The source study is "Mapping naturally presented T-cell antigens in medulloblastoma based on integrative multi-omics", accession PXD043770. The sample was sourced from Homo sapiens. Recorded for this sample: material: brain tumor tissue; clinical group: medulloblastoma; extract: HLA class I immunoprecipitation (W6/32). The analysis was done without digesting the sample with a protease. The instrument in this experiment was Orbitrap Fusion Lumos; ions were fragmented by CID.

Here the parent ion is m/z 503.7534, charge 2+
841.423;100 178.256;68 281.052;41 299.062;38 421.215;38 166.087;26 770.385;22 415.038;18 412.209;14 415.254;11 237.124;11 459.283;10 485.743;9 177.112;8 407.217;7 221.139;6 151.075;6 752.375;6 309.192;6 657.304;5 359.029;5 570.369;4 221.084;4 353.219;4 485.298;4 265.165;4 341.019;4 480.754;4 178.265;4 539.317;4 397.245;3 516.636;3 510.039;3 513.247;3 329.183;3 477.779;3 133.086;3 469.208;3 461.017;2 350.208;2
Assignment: DHFLGSLAF (0.99)
Chemical formula: C48H67N11O13; Monoisotopic mass: 1005.4920 Da; Mass error: +0.3 ppm; Explained intensity: 44%; Bonds covered: 4 of 8; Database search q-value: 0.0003; From protein: GDP-fucose protein O-fucosyltransferase 1 (POFUT1, Q9H488); Protein's organism: Homo sapiens; Precursor neutral mass: 1005.492 Da
Ions assigned:
  841.423 b(8)
  421.215 b(8)^2
  166.087 y(1)
  770.385 b(7)
  412.209 b(8)-H2O^2
  237.124 y(2)
  752.375 b(7)-H2O
  657.304 b(6)
  513.247 b(4)
  329.183 int(GSLA)
  350.208 y(3)